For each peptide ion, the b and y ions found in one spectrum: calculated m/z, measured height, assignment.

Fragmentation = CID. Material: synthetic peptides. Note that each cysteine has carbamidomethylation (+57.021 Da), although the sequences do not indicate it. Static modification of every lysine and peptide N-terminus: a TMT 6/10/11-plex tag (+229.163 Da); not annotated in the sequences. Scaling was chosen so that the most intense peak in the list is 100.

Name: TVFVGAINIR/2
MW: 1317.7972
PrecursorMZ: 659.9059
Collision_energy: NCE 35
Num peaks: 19
288.203 7 y2
322.198 2 y6^2
331.218 49 b1
402.246 22 y3
430.286 49 b2
445.266 2 y8^2
515.330 9 y4
577.355 69 b3
586.367 17 y5
643.389 93 y6
676.423 42 b4
733.445 32 b5
742.457 46 y7
804.482 77 b6
889.525 100 y8
917.566 42 b7
988.594 71 y9
1031.609 39 b8
1144.693 18 b9

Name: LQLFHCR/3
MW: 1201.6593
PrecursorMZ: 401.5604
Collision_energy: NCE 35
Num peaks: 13
175.119 3 y1
236.608 29 y3^2
310.142 14 y4^2
335.150 27 y2
343.254 6 b1
434.766 5 b5^2
471.313 45 b2
472.209 100 y3
514.781 2 b6^2
584.397 62 b3
619.277 26 y4
731.465 16 b4
732.361 9 y5

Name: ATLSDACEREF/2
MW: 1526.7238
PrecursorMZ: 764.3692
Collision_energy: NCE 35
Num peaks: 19
301.207 8 b1
402.255 8 b2
451.230 11 y3
515.339 10 b3
580.273 4 y4
602.371 10 b4
614.269 1 y10^2
617.308 27 b9^2
681.830 48 b10^2
717.398 100 b5
740.303 4 y5
788.435 12 b6
811.340 100 y6
926.367 7 y7
948.466 10 b7
1013.399 11 y8
1077.508 13 b8
1126.483 9 y9
1227.531 12 y10

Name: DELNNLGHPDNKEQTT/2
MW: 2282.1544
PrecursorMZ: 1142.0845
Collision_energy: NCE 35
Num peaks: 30
345.197 6 b1
474.240 8 b2
587.324 6 b3
701.367 12 b4
791.905 1 y12^2
815.410 27 b5
835.472 7 y5
848.926 2 y13^2
903.481 10 b12^2
905.468 6 y14^2
928.494 35 b6
949.515 68 y6
968.002 23 b13^2
969.990 13 y15^2
985.515 32 b7
1032.031 27 b14^2
1064.542 17 y7
1082.555 22 b15^2
1122.574 61 b8
1161.595 100 y8
1219.627 2 b9
1298.654 13 y9
1334.654 46 b10
1355.675 29 y10
1448.697 3 b11
1468.759 9 y11
1582.802 6 y12
1696.845 4 y13
1809.929 3 y14
1938.972 5 y15